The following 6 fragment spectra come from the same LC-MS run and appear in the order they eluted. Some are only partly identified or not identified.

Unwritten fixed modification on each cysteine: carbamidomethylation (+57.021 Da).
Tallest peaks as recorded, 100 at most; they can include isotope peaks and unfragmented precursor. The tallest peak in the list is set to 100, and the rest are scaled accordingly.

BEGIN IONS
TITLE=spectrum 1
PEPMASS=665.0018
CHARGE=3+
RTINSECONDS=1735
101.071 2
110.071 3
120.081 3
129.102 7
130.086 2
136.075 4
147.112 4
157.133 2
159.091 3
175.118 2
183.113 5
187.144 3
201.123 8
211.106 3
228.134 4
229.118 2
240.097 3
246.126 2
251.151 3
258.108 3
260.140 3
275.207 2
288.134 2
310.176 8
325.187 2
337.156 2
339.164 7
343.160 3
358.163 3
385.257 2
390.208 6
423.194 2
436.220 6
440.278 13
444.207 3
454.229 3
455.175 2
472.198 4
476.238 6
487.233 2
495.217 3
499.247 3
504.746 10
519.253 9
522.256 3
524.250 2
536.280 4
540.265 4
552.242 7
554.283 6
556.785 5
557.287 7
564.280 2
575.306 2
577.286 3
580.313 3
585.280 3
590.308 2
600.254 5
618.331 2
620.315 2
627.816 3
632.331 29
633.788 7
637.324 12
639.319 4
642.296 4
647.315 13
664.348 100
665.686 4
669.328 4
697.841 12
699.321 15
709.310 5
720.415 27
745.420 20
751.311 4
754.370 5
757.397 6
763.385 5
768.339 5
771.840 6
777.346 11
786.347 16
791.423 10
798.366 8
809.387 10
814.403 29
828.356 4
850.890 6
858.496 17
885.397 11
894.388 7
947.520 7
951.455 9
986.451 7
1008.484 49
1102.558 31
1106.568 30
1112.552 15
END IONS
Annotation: 147.112: y1 +K; 310.176: y2 +Y; 757.397: y7; 814.403: y8 +G; 951.455: y9 +H; 476.238: y9^2; 1008.484: y10 +G; 504.746: y10^2; 554.283: y11^2 +V; 647.315: y12^2 +W; 697.841: y13^2 +T; 754.370: y14^2 +L; 229.118: b2 +EV; 129.102: y1-H2O; 130.086: y1-NH3; 211.106: b2-H2O; 339.164: b3-H2O; 580.313: b5-H2O; 201.123: a2; 228.134: GAV internal; 101.071: Imm-Q; 110.071: Imm-H; 136.075: Imm-Y; 159.091: Imm-W
Proposed peptide: EVQQLTWVGHGGYGAVYK at M+1 [firm, 98%]

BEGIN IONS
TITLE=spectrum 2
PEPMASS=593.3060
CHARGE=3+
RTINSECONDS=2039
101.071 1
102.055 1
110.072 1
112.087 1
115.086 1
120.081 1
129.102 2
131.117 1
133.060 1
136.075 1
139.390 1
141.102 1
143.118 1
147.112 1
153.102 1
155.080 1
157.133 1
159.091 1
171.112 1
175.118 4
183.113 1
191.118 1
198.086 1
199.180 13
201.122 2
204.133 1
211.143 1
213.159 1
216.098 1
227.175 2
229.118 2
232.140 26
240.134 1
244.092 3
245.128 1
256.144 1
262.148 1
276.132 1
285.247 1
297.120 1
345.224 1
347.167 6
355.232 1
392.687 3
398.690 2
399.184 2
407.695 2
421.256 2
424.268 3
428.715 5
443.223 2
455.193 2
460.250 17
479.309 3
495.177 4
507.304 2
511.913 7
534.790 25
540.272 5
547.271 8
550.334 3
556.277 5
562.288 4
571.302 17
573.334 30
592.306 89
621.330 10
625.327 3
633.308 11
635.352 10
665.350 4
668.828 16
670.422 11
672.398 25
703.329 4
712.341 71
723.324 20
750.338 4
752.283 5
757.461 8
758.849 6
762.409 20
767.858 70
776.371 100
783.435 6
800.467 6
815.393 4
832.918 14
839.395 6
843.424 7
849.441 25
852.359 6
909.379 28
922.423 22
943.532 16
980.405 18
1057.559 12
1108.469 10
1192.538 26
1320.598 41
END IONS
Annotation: 175.118: y1 +R; 232.140: y2 +G; 347.167: y3 +D; 460.250: y4 +L; 573.334: y5 +I; 672.398: y6 +V; 800.467: y7 +Q; 1057.559: y10 +EGA; 633.308: y12^2 +AD(+21.98); 668.828: y13^2 +A; 712.341: y14^2 +S; 776.371: y15^2 +Q; 832.918: y16^2 +I; 227.175: b2 +LI; 355.232: b3 +Q; 443.223: y4-NH3; 783.435: y7-NH3; 767.858: y15-NH3^2; 703.329: b7-H2O; 199.180: a2; 198.086: QS-H2O internal; 201.122: LD-CO internal; 213.159: VI internal; 216.098: QS internal; 229.118: LD internal; 101.071: Imm-Q; 102.055: Imm-E; 112.087: Imm-R-NH3
Proposed peptide: LIQSAADEGAQVILDGR, carrying a sodium ion in place of a proton (+21.982 Da) at an undetermined site [good, 90%]

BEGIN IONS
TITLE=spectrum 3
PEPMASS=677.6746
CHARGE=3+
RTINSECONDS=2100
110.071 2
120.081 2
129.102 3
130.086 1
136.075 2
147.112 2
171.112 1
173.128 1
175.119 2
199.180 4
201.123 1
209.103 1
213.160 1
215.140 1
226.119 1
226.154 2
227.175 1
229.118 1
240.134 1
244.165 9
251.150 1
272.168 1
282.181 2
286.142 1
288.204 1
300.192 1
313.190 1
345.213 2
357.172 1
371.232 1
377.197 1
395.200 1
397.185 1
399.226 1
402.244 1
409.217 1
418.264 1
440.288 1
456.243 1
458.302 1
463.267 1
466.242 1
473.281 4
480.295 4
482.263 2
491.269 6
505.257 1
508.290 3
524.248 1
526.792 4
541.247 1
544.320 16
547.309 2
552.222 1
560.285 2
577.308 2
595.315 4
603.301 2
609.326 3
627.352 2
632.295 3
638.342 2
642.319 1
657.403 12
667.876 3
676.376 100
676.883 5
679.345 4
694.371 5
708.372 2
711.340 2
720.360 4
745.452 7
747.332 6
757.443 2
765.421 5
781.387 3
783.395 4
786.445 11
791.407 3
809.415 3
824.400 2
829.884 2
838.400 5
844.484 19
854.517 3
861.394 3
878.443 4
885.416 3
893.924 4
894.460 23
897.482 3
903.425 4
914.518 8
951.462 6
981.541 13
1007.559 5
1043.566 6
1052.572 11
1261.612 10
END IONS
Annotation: 175.119: y1 +R; 288.204: y2 +L; 402.244: y3 +N; 473.281: y4 +A; 544.320: y5 +A; 657.403: y6 +I; 786.445: y7 +E; 914.518: y8 +Q; 1043.566: y9 +E; 1261.612: y10 +W(+31.99); 781.387: y13^2 +GDK; 838.400: y14^2 +N; 227.175: b2 +LL; 642.319: b6; 897.482: y8-NH3; 829.884: y14-NH3^2; 893.924: y15-H2O^2; 377.197: b7-NH3^2; 199.180: a2
Proposed peptide: LLENGDKW(+31.99)EQEIAANLR [good, 85%] or none of these [speculative, 15%]

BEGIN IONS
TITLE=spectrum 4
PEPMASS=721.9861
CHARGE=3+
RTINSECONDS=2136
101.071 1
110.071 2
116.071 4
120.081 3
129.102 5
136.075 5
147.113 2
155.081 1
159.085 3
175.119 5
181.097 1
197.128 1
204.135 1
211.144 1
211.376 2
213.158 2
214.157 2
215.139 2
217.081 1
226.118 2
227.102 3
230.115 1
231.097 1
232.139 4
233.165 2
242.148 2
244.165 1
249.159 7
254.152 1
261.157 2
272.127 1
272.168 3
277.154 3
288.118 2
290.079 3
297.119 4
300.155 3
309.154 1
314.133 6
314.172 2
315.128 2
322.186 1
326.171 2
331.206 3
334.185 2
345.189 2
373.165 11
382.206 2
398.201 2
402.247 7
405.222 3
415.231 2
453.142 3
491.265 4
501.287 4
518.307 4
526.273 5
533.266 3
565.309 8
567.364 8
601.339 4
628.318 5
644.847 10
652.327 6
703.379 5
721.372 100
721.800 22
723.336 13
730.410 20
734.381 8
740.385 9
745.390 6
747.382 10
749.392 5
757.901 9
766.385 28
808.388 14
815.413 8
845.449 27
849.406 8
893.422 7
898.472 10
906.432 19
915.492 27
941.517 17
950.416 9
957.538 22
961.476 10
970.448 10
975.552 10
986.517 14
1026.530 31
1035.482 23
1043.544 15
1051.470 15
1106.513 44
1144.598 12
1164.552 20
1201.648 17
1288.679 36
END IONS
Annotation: 175.119: y1 +R; 232.139: y2 +G; 331.206: y3 +V; 402.247: y4 +A; 565.309: y5 +Y; 766.385: y7 +NS; 970.448: y9 +GM(+15.99); 315.128: b3 +EAN; 1035.482: y10-CH4SO; 297.119: b3-H2O; 136.075: Imm-Y
Proposed peptide: EANLYCEIAEGM(+15.99)NSYAVGR at M+1 [fair, 75%] or none of these [speculative, 25%]

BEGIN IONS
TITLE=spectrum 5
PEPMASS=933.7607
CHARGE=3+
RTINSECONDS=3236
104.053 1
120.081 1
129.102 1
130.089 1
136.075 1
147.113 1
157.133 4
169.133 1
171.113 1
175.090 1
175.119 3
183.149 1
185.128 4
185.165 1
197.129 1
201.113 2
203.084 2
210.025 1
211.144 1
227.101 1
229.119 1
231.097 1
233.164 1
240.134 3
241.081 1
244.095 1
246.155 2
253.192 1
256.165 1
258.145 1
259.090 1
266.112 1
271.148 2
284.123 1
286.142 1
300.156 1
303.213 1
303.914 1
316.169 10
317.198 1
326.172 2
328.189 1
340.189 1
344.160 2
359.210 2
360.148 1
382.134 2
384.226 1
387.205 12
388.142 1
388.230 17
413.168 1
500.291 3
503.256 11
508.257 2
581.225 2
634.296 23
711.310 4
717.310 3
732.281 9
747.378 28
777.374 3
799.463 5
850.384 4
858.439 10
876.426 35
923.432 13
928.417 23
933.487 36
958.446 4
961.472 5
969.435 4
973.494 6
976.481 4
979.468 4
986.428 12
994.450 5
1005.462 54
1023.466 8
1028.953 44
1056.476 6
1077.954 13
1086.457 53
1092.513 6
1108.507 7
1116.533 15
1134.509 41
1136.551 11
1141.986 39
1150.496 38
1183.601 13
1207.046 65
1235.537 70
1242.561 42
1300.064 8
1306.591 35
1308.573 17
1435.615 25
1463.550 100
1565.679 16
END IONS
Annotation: no ion series assigned
Proposed peptide: no confident match

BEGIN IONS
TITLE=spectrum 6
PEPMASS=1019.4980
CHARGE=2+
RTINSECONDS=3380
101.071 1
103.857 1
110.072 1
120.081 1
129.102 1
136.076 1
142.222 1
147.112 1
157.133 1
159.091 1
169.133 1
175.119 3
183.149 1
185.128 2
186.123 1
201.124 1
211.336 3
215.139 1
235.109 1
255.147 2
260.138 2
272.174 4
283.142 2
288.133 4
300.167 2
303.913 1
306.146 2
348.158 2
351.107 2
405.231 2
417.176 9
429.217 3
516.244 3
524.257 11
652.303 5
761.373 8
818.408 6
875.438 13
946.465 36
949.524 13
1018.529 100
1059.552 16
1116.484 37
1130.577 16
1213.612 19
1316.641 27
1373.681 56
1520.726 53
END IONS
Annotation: 175.119: y1 +R; 405.231: y3 +VM; 818.408: y8; 875.438: y9 +G; 946.465: y10 +A; 1059.552: y11 +L; 1130.577: y12 +A; 1316.641: y14 +GE; 1373.681: y15 +G; 1520.726: y16 +F; 288.133: b2 +TW; 417.176: b3 +E; 516.244: b4 +V; 260.138: a2; 157.133: AL-CO internal; 185.128: AL internal; 120.081: Imm-F; 159.091: Imm-W
Proposed peptide: TWEVFGGEALAGGGLADVMR at M+2 [firm, 99%]

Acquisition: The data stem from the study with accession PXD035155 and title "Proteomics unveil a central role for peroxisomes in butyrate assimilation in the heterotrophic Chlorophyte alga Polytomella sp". Sample species: Polytomella sp. SAG 198.80. Conditions of this sample: strain: SAG 198.80; material: cells; medium: HBP medium with butyrate (1 gC/L); time: exponential growth phase. Protease for the digest: trypsin. The spectra were recorded on Q Exactive HF.